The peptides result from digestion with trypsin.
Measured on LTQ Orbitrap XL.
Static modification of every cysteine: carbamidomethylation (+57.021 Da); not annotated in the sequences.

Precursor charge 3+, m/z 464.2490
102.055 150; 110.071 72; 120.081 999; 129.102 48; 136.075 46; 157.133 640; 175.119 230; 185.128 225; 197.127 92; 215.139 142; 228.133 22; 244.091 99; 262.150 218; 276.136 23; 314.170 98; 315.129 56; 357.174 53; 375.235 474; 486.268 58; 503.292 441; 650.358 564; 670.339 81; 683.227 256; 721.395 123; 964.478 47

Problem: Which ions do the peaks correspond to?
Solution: {"175.119": "y1+ +R", "262.150": "y2+ +S", "375.235": "y3+ +I", "503.292": "y4+ +Q", "650.358": "y5+ +F", "721.395": "y6+ +A", "964.478": "y8+ +NE", "185.128": "b2+ +AI", "314.170": "b3+ +E", "670.339": "b6+ +INE", "486.268": "y4-NH3+", "157.133": "a2+", "228.133": "internal IN", "244.091": "internal NE", "276.136": "internal FQ", "315.129": "internal NEA", "357.174": "internal EIN", "102.055": "Imm-E", "120.081": "Imm-F"}

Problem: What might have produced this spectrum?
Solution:
1) AIEINEAFQISR | 99%

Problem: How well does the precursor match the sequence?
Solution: With a calculated m/z of 464.2490, the error comes to 0.0 ppm.

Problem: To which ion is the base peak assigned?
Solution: The peak at m/z 120.081 is Imm-F: the immonium ion of phenylalanine.

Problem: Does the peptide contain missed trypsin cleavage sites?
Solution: Count: 0.